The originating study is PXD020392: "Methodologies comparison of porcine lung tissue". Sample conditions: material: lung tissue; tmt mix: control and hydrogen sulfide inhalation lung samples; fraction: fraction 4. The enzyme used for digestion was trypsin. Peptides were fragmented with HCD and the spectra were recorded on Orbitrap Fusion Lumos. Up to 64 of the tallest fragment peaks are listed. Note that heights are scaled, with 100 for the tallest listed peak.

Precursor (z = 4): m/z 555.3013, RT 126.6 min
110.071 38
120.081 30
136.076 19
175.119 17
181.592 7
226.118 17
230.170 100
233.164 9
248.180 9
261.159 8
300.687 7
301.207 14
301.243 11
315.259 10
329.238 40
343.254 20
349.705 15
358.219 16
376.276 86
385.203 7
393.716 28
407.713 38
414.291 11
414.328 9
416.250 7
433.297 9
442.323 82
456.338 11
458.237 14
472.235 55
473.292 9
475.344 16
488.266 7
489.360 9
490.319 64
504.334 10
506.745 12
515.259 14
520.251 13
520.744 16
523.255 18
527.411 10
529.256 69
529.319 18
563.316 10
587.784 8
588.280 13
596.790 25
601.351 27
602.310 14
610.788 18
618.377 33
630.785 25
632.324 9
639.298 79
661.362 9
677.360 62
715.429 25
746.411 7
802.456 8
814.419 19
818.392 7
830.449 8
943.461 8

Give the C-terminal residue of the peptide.
K = lysine.

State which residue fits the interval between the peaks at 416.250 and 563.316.
gap=147.066; residue=phenylalanine (F); residue mass=147.068

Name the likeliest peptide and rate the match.
#1 [+229.1629]-WFNHENYGLIPQNK[+229.1629] [0.99]

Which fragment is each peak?
376.28 [y1], 490.32 [y2], 618.38 [y3], 715.43 [y4], 358.22 [y4²⁺], 416.25 [b1], 563.32 [b2], 677.36 [b3], 814.42 [b4], 407.71 [b4²⁺], 943.46 [b5], 472.24 [b5²⁺], 529.26 [b6²⁺], 610.79 [b7²⁺], 639.30 [b8²⁺], 473.29 [y2-NH3], 601.35 [y3-NH3], 349.71 [y4-NH3²⁺], 520.25 [b6-H2O²⁺], 520.74 [b6-NH3²⁺], 630.79 [b8-NH3²⁺], 226.12 [int. PQ], 110.07 [imm(H)], 120.08 [imm(F)], 136.08 [imm(Y)], 230.17 [tag ion]

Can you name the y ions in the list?
y1, y2, y3 and y4.

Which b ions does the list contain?
b1, b2, b3, b4, b5, b6, b7 and b8.